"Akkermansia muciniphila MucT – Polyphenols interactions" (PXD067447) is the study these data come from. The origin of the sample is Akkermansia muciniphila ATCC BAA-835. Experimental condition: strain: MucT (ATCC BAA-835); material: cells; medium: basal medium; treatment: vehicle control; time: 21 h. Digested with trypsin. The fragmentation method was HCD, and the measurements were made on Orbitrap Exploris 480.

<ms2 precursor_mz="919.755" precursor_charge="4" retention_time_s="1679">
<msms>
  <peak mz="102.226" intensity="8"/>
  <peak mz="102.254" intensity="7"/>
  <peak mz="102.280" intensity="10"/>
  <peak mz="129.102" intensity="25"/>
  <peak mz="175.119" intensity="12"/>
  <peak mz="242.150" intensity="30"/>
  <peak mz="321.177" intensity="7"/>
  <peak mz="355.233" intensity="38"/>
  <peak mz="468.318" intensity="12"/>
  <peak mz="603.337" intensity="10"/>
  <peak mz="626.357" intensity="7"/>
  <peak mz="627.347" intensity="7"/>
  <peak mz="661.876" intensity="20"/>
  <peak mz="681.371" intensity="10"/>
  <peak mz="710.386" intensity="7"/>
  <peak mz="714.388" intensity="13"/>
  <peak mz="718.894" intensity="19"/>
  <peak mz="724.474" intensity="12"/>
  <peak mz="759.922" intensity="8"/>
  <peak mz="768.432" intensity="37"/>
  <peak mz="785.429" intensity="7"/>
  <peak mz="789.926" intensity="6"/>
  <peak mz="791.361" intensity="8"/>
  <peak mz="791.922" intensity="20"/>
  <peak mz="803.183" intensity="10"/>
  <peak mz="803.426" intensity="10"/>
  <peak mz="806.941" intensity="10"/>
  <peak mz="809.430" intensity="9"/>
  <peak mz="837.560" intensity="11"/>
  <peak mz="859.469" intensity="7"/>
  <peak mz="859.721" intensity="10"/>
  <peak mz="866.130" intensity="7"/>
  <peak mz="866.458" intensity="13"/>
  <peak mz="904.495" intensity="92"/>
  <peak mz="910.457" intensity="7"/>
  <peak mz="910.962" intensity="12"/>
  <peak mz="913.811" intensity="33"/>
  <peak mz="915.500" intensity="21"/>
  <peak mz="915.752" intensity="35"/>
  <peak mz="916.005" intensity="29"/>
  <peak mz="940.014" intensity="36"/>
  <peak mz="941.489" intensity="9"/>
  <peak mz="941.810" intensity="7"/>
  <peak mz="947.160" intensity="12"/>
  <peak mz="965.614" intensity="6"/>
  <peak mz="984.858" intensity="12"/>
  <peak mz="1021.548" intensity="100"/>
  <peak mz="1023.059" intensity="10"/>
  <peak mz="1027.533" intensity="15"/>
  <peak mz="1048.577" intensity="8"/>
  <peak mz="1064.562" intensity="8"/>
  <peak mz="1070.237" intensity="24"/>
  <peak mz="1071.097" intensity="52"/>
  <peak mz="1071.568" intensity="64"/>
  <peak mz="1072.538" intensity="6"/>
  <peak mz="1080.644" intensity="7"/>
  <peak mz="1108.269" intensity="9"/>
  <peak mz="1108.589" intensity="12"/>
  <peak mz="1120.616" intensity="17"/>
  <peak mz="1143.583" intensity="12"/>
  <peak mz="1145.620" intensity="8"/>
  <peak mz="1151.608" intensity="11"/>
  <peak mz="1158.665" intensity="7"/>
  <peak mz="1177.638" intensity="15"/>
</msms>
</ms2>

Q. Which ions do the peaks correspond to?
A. 175.119 (y1); 242.150 (b2); 355.233 (b3); 468.318 (b4); 603.337 (y15^3); 626.357 (b11^2); 661.876 (b12^2); 681.371 (y17^3); 710.386 (b13-NH3^2); 714.388 (y18^3); 718.894 (b13^2); 724.474 (b6); 759.922 (b14-NH3^2); 768.432 (b14^2); 785.429 (y20^3); 791.922 (y13^2); 837.560 (b7); 859.469 (y30^4); 859.721 (y30^4 13C); 866.130 (y23^3); 866.458 (y23^3 13C); 904.495 (y15^2); 915.500 (prec-NH3^4); 915.752 (prec-NH3^4 13C); 916.005 (prec-NH3^4 13C2); 940.014 (y16^2); 947.160 (y25^3); 965.614 (b8); 984.858 (y26^3); 1021.548 (y17^2); 1027.533 (y27^3); 1070.237 (y28^3); 1080.644 (b9); 1120.616 (y19^2); 1145.620 (y30^3); 1177.638 (y20^2)

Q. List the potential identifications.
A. LQLIKQIQDGNANVVYAPKPQEVQRPLPAYER
Confidence in the match: confident